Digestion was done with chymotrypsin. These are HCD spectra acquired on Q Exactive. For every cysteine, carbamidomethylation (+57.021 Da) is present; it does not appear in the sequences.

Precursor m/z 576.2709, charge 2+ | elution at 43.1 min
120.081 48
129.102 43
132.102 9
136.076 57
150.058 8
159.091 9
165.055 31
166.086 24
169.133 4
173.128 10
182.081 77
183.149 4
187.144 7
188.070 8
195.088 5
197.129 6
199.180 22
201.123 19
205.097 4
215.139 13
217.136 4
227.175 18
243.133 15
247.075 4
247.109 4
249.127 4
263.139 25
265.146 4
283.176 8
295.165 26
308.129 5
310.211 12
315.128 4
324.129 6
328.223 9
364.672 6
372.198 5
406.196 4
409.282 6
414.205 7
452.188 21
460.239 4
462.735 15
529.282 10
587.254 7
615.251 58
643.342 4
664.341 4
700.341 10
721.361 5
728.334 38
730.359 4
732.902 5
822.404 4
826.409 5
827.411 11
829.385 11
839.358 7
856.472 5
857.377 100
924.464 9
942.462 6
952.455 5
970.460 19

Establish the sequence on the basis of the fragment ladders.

Precursor neutral mass is 1150.527 Da (m/z 576.2709, charge state 2+).

b ladder from the N-terminus, baseline proton = 1.007:
b2 195.088: +194.081 = a gap that fits G + H (order open)
b3 324.129: +129.041 = E
b4 452.188: +128.059 = Q
b5 615.251: +163.063 = Y
b6 728.334: +113.083 = L/I
b7 857.377: +129.043 = E
b8 970.460: +113.083 = L/I
Mass difference, last b ion to MH+ minus H2O: 163.06 = Y

The steps fix (194.081 Da)EQYLELY, where a mass stands for residues that they leave open. Any L could be I.

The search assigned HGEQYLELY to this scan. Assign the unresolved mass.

194.081 Da is HG, whose residues add up to 194.080.
Total: 1150.529 Da calculated, 1150.527 Da from the precursor.

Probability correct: 99%
Peak annotations:
857.377 → b7
182.081 → y1
615.251 → b5
136.076 → immonium Y
728.334 → b6
295.165 → y2
452.188 → b4
970.460 → b8
243.133 → internal LE
215.139 → internal LE-CO
829.385 → a7
700.341 → a6
587.254 → a5
942.462 → a8
324.129 → b3
364.672 → b6++
195.088 → b2
308.129 → b5++
952.455 → b8-H2O
315.128 → internal GEQ
406.196 → y3-H2O